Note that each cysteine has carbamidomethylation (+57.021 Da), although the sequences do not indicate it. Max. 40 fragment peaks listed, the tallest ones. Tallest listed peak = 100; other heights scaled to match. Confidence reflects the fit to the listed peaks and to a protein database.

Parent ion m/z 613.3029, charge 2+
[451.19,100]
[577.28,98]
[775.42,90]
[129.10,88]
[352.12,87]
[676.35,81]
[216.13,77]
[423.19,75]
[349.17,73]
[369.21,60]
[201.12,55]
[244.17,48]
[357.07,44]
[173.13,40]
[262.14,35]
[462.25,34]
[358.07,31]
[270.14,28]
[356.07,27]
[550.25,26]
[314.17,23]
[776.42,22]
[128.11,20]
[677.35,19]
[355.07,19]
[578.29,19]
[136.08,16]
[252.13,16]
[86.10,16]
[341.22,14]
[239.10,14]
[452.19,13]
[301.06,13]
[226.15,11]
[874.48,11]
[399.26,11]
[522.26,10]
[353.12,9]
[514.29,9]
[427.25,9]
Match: QSSFILT(+79.97)PPR [secure]
Mods: phosphorylation on T7; Calculated mass: 1224.5904 Da; Precursor mass error: +0.7 ppm; Bond coverage: 5 of 9; Protein's organism: Homo sapiens
Annotation:
m/z 86.10: imm(L/I)
m/z 216.13: b2
m/z 369.21: y3
m/z 462.25: y7(2+)
m/z 550.25: y4
m/z 676.35: b6
m/z 677.35: b6 13C
m/z 776.42: y6

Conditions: Species sampled: Homo sapiens. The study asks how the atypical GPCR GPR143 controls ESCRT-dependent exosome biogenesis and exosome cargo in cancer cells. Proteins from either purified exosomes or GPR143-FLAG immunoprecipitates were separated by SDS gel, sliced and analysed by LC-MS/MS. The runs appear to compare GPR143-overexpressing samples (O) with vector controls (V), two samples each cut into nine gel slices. Instrument: Q Exactive. The fragment scans are low resolution (about ±0.5 m/z).